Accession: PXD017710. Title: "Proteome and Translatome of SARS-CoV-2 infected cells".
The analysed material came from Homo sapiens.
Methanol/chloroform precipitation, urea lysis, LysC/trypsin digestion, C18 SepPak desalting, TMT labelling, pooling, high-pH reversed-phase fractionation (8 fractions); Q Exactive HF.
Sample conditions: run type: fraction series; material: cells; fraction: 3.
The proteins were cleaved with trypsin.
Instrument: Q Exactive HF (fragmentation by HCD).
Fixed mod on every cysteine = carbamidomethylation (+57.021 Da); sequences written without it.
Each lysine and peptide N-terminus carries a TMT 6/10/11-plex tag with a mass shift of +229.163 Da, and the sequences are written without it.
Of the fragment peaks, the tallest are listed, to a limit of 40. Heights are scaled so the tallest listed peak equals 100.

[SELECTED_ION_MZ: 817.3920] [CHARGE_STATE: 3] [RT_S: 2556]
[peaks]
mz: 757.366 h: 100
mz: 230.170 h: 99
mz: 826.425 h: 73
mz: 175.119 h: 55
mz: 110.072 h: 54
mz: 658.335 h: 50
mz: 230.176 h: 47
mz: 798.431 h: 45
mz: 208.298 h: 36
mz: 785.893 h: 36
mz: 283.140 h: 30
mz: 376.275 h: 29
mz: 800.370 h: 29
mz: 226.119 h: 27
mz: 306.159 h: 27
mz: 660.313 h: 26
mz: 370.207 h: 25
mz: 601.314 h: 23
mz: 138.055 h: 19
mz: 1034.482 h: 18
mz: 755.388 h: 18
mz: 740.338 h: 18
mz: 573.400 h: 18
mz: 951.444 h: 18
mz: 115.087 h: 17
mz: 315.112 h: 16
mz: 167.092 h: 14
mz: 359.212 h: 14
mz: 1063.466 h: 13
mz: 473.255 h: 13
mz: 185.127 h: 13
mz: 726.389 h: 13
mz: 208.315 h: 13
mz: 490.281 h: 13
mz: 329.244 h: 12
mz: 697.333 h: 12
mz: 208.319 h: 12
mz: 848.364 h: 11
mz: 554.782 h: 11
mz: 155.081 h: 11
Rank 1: ENQGPAPQGMIM(ox)GHPPQEMR - possible, 60%; alternatively ENQGPAPQGM(ox)IMGHPPQEMR - unlikely, 35%
Protein: pre-mRNA 3' end processing protein WDR33 (WDR33, Q9C0J8); Location: 792-811; Observed mass: 2449.154 Da
Assigned peaks (best match):
m/z 110.072: H immonium
m/z 155.081: internal GP
m/z 175.119: y1
m/z 226.119: internal PQ
m/z 230.170: intact tag
m/z 283.140: internal QGP
m/z 306.159: y2
m/z 359.212: b1
m/z 473.255: b2
m/z 601.314: b3
m/z 658.335: b4
m/z 660.313: y5
m/z 740.338: y6-NH3
m/z 755.388: b5
m/z 757.366: y6
m/z 798.431: a6
m/z 826.425: b6
m/z 951.444: y8
m/z 1034.482: y9-CH4SO